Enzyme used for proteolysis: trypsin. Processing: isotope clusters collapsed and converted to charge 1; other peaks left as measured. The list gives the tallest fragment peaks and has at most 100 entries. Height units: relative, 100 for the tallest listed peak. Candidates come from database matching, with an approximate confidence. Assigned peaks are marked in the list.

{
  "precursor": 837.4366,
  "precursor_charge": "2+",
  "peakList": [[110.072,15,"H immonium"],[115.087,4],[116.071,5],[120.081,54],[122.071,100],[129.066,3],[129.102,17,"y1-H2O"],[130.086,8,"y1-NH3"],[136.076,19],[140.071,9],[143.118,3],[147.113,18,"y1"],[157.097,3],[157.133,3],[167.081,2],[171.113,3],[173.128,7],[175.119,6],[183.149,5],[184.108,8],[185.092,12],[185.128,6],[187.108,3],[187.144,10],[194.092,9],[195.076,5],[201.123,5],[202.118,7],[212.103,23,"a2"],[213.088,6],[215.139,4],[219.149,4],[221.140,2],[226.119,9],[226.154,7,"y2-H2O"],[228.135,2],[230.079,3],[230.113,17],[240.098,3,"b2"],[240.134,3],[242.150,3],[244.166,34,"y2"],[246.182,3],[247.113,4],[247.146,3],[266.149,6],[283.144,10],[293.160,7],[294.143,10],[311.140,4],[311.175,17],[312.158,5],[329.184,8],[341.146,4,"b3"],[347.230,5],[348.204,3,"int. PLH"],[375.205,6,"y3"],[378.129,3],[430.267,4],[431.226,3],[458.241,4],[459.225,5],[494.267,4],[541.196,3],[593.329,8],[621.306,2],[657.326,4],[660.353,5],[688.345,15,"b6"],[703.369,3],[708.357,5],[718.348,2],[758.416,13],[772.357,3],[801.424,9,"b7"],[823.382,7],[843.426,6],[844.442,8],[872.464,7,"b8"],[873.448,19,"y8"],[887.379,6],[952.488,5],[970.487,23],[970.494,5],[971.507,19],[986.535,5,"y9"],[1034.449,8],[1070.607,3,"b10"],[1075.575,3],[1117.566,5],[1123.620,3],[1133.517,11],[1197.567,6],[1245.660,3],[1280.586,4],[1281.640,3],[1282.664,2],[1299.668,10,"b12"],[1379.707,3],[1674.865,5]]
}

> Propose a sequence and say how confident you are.
[Gln->pyro-Glu]-QQTPLHLAVVNDMPK (high)